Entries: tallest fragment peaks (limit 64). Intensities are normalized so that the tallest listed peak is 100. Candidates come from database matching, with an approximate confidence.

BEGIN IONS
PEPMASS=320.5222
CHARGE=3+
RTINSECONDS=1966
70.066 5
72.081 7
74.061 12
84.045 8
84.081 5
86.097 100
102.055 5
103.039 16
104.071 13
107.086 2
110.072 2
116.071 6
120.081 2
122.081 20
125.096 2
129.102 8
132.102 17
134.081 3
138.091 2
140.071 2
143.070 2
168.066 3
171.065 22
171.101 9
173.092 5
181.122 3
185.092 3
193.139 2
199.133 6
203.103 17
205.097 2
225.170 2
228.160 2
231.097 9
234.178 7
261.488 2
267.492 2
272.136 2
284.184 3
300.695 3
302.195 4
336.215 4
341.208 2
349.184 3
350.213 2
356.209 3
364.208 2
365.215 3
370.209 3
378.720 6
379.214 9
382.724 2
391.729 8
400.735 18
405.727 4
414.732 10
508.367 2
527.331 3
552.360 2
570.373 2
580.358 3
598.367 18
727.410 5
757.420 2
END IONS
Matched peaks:
immonium L/I: 86.097
y1: 132.102
a2: 203.103
a1: 74.061
b7^2: 414.732
b2: 231.097
b6^2: 379.214
immonium E-18: 84.045
immonium K-17: 84.081
immonium E: 102.055
b7-18^2: 405.727
b6-18^2: 370.209
internal EKRI: 527.331
b6: 757.420
Assignment: TEKRIEAL 90%
PTMs: none | Calculated mass: 958.5447 Da | Precursor error: +0.0 ppm | Explained intensity: 45% | Bonds covered: 3 of 7 | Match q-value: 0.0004 | Taxon: Homo sapiens | Precursor neutral mass: 958.545 Da | Stretches of unproven order: T1-E2, K3-E6

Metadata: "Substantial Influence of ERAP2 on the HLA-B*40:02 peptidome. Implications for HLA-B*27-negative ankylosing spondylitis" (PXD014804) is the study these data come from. Organism of origin: Homo sapiens. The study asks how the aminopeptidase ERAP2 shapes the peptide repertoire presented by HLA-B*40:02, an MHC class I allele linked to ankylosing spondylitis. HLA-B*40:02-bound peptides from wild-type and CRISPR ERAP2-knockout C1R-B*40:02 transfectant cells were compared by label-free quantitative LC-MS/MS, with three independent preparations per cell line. Sample conditions: strain: HMy2.C1R transfected with HLA-B*40:02; material: B lymphoblastoid cells; extract: HLA class I-bound peptides (W6/32 immunoaffinity, acid elution). Digestion protocol: none (no protease). Instrument: Q Exactive, HCD.